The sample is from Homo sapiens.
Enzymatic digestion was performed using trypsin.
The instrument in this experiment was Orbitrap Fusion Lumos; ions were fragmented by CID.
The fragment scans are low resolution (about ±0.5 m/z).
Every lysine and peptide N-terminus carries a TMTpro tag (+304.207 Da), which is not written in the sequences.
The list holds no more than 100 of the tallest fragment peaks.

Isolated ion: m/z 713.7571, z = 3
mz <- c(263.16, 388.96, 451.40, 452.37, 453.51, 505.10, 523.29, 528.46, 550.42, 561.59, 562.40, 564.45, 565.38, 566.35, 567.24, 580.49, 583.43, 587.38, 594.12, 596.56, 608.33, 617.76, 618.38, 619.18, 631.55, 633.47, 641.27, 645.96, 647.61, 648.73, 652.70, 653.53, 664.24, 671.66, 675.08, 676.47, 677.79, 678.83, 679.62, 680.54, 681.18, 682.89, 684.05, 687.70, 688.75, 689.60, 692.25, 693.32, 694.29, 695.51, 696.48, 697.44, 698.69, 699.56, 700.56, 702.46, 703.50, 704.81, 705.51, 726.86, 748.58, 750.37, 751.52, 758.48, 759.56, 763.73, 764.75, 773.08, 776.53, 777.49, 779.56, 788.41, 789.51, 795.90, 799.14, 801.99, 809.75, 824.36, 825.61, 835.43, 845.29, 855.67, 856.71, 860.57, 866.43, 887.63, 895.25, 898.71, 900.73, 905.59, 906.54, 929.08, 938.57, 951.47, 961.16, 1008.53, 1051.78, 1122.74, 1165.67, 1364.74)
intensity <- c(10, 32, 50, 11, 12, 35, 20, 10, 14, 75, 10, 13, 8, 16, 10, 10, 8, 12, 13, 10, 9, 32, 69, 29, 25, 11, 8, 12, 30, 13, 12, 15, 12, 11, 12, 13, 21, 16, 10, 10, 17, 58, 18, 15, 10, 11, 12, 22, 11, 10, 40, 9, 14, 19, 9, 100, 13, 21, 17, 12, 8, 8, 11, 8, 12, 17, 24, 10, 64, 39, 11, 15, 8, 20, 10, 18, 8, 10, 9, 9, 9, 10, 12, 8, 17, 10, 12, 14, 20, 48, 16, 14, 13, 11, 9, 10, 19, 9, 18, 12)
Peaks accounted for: 451.40 y1 +K; 776.53 y4 +PLD; 388.96 y4(2+); 905.59 y5 +E; 824.36 b5; 1008.53 b7 +AL; 505.10 b7(2+); 561.59 b8(2+) +L; 617.76 b9(2+) +I; 682.89 b10(2+) +E; 845.29 b13(2+) +PLD; 758.48 y4-H2O; 566.35 y2 or y7(2+); 452.37 y1 isotope; 777.49 y4 isotope; 906.54 y5 isotope
Candidate: SIFGDALLIEPLDK
Assignment confidence: 0.99
Mods: only the fixed ones
Bond coverage: 6 of 13
Protein's organism: Homo sapiens